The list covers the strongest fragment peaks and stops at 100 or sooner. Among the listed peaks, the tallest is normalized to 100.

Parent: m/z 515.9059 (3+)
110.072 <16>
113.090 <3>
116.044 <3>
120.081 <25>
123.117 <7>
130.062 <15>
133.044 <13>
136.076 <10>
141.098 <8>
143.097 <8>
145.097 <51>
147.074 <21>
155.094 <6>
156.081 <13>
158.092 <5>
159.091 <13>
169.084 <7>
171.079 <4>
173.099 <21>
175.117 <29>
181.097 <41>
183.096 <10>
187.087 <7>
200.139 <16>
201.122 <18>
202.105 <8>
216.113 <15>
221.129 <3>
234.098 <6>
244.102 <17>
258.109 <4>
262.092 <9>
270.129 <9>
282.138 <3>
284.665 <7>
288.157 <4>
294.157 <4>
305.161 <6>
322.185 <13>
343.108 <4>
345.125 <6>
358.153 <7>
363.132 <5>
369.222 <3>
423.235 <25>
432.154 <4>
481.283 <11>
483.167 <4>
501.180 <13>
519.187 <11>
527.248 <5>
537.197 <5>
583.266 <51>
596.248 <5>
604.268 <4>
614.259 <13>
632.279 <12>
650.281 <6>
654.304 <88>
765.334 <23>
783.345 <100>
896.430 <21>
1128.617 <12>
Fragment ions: 175.117 (y1 +R), 322.185 (y2 +F), 423.235 (y3 +T), 583.266 (y4 +C[+57.0215]), 654.304 (y5 +A), 783.345 (y6 +E), 896.430 (y7 +L), 363.132 (b3 +C[+71.0371]ST), 537.197 (b5 +SS), 650.281 (b6 +L), 158.092 (y1-NH3), 305.161 (y2-NH3), 765.334 (y6-H2O), 345.125 (b3-H2O), 432.154 (b4-H2O), 519.187 (b5-H2O), 201.122 (internal SL), 288.157 (internal SSL), 120.081 (immonium F), 133.044 (immonium C(cam))
What it could be:
* C[+71.0371]STSSLLEAC[+57.0215]TFR - leaning
Precursor neutral mass: 1544.696 Da

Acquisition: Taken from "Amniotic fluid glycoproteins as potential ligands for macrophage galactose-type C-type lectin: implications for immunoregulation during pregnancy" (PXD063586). The sample was taken from Homo sapiens. The study tests whether human amniotic fluid glycoproteins bind the macrophage galactose-type C-type lectin (MGL, CLEC10A), a possible immunoregulatory route during pregnancy. Amniotic fluid proteins were isolated by MGL pull-down and by the GalNAc-binding lectins WFL and VVL, and identified by LC-MS/MS. MGL-isolated proteins were also separated by gel into fractions. Sample conditions: material: amniotic fluid. The proteins underwent trypsin digestion. Spectra were acquired on Orbitrap Exploris 480.